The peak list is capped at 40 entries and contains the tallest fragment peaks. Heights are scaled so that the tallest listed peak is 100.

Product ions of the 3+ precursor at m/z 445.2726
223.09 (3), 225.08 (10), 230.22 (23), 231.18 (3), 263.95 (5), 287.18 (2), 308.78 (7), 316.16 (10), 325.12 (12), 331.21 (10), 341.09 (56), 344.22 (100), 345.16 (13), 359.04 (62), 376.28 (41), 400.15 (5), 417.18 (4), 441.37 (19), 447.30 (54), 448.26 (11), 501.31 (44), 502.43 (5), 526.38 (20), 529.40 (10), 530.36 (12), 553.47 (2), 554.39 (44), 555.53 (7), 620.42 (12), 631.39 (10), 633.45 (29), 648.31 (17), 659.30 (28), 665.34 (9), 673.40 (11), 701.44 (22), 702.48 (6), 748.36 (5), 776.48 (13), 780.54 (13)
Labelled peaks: y1 +K[+229.1629] 376.28; y2 +A 447.30; y3 +W 633.45; y4 +F 780.54; b1 +[+229.1629]-N 344.22; b2 +P 441.37; b3 +L 554.39; b4 +F 701.44; a1 316.16; a3 526.38; y2+i 448.26; b3+i 555.53; b4+i 702.48
Sequence: [+229.1629]-NPLFWAK[+229.1629] [near certain]
Modified residues: a TMT 6/10/11-plex tag on the N-terminus and a TMT 6/10/11-plex tag on K7
Calculated monoisotopic mass: 1332.7960 Da
Precursor error: -0.0 ppm
Share of listed intensity explained: 49%
Backbone bonds with an ion: 6 of 6
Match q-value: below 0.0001
Measured neutral mass: 1332.796 Da
Order not fixed by the main ion series: none

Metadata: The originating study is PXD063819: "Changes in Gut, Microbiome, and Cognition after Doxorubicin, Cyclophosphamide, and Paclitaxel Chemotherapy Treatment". Biological source: Mus musculus. The sample was digested using trypsin. MS used: Orbitrap Eclipse. Fragment m/z values are accurate only to about 0.5.